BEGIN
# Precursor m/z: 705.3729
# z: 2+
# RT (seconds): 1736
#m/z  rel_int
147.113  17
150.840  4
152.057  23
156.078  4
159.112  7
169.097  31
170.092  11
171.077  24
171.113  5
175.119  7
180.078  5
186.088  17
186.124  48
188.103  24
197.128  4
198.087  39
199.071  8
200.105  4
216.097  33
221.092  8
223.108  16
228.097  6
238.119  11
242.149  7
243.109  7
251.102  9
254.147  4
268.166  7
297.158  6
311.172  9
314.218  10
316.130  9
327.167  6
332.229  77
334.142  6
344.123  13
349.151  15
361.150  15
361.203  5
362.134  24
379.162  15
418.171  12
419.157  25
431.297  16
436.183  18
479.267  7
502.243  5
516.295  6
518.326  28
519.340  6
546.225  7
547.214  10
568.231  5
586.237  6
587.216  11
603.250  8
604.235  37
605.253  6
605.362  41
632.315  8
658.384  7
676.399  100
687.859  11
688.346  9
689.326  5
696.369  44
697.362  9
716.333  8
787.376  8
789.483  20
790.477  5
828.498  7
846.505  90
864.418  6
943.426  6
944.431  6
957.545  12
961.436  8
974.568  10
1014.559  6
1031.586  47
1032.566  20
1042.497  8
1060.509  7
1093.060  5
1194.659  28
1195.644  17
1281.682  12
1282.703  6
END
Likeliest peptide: QSYGQGIASSVK[Carbamidomethyl]K
Assignment confidence: 85%
Chemical formula: C60H100N18O21
Mass error: +0.1 ppm
Explained intensity: 71%
Bonds covered: 12 of 12
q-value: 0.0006
Species: Cupriavidus metallidurans
Annotated peaks: 147.113 y1, 171.113 internal GI, 186.088 internal GQ, 188.103 a2, 198.087 b2-H2O, 199.071 b2-NH3, 216.097 b2, 221.092 internal YG, 223.108 internal SY-CO, 242.149 internal GIA, 243.109 internal GQG, 251.102 internal SY, 314.218 y2-H2O, 332.229 y2, 349.151 internal YGQ, 361.150 b3-H2O, 362.134 b3-NH3, 379.162 b3, 418.171 b4-H2O, 419.157 b4-NH3, 431.297 y3, 436.183 b4, 479.267 y9-NH3^2+, 516.295 y10^2+, 518.326 y4, 546.225 b5-H2O, 547.214 b5-NH3, 603.250 b6-H2O, 604.235 b6-NH3, 605.362 y5, 632.315 b12^2+, 658.384 y6-H2O, 676.399 y6, 696.369 prec-H2O^2+, 716.333 b7-H2O, 787.376 b8-H2O, 789.483 y7, 828.498 y8-H2O, 846.505 y8, 957.545 y9-NH3, 961.436 b10-H2O, 974.568 y9, 1014.559 y10-NH3, 1031.586 y10, 1060.509 b11-H2O, 1194.659 y11, 1281.682 y12

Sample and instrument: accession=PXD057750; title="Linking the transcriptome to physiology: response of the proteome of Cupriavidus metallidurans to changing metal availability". The sample was sourced from Cupriavidus metallidurans CH34. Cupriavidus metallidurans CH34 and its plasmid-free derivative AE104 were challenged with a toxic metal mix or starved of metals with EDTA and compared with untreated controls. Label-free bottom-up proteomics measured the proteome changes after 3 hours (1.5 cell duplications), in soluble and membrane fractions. Recorded for this sample: medium: Tris-buffered mineral salt medium with sodium gluconate. The proteins had been digested by trypsin. How were the spectra acquired? On Orbitrap Exploris 480, using HCD.